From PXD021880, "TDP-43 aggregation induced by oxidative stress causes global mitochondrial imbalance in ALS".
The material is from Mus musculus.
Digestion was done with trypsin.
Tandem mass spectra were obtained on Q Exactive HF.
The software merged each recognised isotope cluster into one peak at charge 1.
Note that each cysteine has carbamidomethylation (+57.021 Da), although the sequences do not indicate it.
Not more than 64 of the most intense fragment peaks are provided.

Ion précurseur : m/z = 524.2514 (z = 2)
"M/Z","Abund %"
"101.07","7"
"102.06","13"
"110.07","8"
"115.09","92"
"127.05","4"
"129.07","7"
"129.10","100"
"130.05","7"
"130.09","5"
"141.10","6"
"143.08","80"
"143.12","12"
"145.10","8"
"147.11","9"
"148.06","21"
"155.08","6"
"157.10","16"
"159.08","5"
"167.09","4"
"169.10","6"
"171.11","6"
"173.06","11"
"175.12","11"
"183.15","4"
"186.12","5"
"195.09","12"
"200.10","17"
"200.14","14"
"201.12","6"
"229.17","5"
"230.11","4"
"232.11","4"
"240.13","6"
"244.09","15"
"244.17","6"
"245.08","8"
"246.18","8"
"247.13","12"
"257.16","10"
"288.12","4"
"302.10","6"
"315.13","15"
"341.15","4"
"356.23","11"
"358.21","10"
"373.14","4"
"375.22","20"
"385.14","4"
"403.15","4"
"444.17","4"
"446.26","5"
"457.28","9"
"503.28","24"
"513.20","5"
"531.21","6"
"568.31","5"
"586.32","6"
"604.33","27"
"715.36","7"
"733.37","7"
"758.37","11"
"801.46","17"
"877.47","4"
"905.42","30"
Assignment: AAGDETGAKVE (confidence 99%)
Modified residues: none
Molecular formula: C42H70N12O19
Calculated mass: 1046.4880 Da
Precursor mass error: +0.2 ppm
Backbone bonds with an ion: 9 of 10
Order not shown by the fragments: none
Matched peaks: y1 = 148.06 | y2 = 247.13 | y3 = 375.22 | y4 = 446.26 | y5 = 503.28 | y6 = 604.33 | y7 = 733.37 | y9 = 905.42 | b2 = 143.08 | b3 = 200.10 | b4 = 315.13 | b5 = 444.17 | y1-H2O = 130.05 | y6-H2O = 586.32 | y7-H2O = 715.36 | a2 = 115.09 | internal-AG-CO = 101.07 | internal-AG = 129.07 | internal-TG = 159.08 | internal-GD = 173.06 | internal-AK = 200.14 | internal-TGA = 230.11 | internal-AGD = 244.09 | internal-DE = 245.08 | internal-GAK = 257.16 | internal-ETG = 288.12 | internal-GDE = 302.10 | internal-GAKV = 356.23 | internal-TGAK = 358.21 | internal-AGDE = 373.14 | internal-GDET = 403.15 | E immonium = 102.06